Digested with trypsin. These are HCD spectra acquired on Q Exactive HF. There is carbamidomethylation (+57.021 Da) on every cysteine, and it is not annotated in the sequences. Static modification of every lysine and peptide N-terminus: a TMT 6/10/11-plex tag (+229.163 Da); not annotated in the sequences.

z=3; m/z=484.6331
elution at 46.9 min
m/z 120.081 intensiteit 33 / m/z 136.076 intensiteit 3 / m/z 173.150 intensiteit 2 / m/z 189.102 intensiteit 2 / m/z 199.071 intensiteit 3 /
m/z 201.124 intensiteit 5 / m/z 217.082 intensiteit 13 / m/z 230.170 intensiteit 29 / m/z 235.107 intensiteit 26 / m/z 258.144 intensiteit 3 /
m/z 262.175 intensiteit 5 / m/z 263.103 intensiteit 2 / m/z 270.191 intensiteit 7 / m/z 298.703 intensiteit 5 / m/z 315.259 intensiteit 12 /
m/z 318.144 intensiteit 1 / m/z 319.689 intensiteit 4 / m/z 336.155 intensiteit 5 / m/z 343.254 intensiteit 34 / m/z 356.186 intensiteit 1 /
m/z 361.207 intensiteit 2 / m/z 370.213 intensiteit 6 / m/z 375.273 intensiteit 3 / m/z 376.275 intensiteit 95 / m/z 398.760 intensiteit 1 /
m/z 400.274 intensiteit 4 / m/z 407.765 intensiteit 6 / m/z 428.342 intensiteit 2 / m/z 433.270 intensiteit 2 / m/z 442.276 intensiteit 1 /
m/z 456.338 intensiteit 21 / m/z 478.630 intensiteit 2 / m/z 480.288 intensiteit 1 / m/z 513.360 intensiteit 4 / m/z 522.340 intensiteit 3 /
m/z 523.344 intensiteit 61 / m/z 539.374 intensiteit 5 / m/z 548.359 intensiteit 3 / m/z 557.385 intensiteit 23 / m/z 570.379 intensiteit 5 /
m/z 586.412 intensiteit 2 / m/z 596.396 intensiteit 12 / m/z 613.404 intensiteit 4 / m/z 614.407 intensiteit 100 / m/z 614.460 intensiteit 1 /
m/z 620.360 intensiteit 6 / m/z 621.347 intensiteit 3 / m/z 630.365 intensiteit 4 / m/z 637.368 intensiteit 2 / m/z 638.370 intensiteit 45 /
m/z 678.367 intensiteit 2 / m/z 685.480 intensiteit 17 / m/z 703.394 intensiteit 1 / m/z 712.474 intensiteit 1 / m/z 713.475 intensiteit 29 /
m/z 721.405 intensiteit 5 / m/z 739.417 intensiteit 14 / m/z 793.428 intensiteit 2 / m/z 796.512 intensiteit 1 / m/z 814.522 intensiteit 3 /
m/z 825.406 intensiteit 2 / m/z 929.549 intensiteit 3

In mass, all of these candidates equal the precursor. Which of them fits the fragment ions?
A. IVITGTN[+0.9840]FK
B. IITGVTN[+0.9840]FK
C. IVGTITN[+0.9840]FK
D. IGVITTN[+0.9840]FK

(B)

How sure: 99%
Ions assigned: 376.275 [y1]; 523.344 [y2]; 262.175 [y2++]; 638.370 [y3]; 319.689 [y3++]; 739.417 [y4]; 370.213 [y4++]; 343.254 [b1]; 456.338 [b2]; 557.385 [b3]; 614.407 [b4]; 713.475 [b5]; 814.522 [b6]; 929.549 [b7]; 620.360 [y3-H2O]; 621.347 [y3-NH3]; 721.405 [y4-H2O]; 361.207 [y4-H2O++]; 539.374 [b3-H2O]; 596.396 [b4-H2O]; 796.512 [b6-H2O]; 315.259 [a1]; 428.342 [a2]; 586.412 [a4]; 685.480 [a5]; 478.630 [parent-H2O+++]; 199.071 [TN[+0.9840]-H2O internal]; 201.124 [VT internal]; 217.082 [TN[+0.9840] internal]; 235.107 [N[+0.9840]F-CO internal]; 258.144 [TGV internal]; 263.103 [N[+0.9840]F internal]; 120.081 [imm F]; 230.170 [cleaved tag]